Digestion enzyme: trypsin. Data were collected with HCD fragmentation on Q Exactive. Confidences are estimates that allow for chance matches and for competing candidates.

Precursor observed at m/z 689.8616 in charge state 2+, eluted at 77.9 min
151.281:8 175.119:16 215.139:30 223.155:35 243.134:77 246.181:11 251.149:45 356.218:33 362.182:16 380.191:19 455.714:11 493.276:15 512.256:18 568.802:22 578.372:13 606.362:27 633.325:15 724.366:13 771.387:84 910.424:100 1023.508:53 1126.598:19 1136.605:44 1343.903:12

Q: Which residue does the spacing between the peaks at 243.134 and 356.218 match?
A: The residue mass of leucine or isoleucine (L/I) is 113.084, which matches the gap of 113.084.

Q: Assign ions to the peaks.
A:
mz,ion
175.119,y1
724.366,y5
910.424,y7
455.714,y7^2
1023.508,y8
512.256,y8^2
1136.605,y9
568.802,y9^2
633.325,y10^2
243.134,b2
356.218,b3
215.139,a2

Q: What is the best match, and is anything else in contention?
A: LEILGEYEKER [99%]

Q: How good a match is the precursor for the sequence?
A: The m/z should be 689.8643 in theory, so the error is -3.9 ppm.